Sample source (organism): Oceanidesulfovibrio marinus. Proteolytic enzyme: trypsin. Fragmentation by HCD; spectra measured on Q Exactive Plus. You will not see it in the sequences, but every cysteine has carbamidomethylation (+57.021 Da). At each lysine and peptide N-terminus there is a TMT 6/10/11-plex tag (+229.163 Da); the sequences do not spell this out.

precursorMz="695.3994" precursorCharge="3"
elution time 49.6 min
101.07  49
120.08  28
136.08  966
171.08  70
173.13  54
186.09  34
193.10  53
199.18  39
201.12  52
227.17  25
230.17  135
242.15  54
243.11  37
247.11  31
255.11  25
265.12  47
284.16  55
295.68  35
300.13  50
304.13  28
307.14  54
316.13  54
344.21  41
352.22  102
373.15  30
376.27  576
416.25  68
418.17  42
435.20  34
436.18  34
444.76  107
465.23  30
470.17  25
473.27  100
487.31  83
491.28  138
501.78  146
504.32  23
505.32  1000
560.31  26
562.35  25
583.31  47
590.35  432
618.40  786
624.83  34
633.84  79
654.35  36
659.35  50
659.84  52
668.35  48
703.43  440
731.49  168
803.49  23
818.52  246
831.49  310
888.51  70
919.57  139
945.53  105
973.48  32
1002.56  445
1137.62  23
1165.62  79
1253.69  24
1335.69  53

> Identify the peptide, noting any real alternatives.
1. NFVIQGGGYTSLLEK [confident]

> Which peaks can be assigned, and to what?
101.07 immonium Q, 120.08 immonium F, 136.08 immonium Y, 173.13 internal SL-CO, 186.09 internal QG, 199.18 internal LL-CO, 201.12 internal SL, 227.17 internal LL, 230.17 intact tag, 242.15 internal IQ, 243.11 internal QGG, 247.11 internal YT-H2O, 265.12 internal YT, 300.13 internal QGGG, 344.21 b1, 376.27 y1, 465.23 internal YTSL, 473.27 b2-H2O, 487.31 y2-H2O, 491.28 b2, 505.32 y2, 562.35 a3, 590.35 b3, 618.40 y3, 703.43 b4, 731.49 y4, 803.49 a5, 818.52 y5, 831.49 b5, 888.51 b6, 919.57 y6, 945.53 b7, 1002.56 b8, 1137.62 a9, 1165.62 b9, 1253.69 y10, 1335.69 b11-H2O

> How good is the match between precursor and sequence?
m/z calculated: 695.3979. Resulting error: +2.1 ppm.

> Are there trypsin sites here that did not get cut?
Missed cleavages: none.